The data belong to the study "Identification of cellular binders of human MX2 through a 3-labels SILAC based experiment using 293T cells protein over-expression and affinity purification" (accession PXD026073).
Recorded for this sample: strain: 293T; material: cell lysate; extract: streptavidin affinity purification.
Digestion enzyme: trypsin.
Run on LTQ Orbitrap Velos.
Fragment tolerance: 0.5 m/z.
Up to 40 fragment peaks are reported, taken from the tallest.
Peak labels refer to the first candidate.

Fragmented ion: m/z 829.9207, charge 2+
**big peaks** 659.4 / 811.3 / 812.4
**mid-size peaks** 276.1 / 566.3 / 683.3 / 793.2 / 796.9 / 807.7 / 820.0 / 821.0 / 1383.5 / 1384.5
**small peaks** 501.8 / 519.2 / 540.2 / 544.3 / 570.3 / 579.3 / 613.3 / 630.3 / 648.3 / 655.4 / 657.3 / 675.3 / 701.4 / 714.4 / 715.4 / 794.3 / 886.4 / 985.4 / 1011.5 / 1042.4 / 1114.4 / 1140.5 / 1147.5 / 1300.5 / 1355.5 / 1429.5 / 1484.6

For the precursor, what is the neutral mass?
That works out to 1657.827 Da: (m/z − 1.00728) × 2.

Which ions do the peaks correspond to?
mz,ion
276.1,y2 +TR
519.2,y4 +NE
648.3,y5 +E
501.8,y8++ +VVR
566.3,y9++ +E
659.4,y11++ +GE
657.3,b6
1011.5,b9 +VVR
1140.5,b10 +E
1383.5,b12 +NE
1484.6,b13 +T
630.3,y5-H2O
886.4,y7-NH3
985.4,y8-NH3
1114.4,y9-NH3
1300.5,y11-NH3
1429.5,y12-NH3
683.3,b12-H2O++
1355.5,a12
821.0,precursor-H2O++
1384.5,b12 isotope

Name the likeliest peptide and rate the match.
LVEGEEVVRENETR, confident, 99%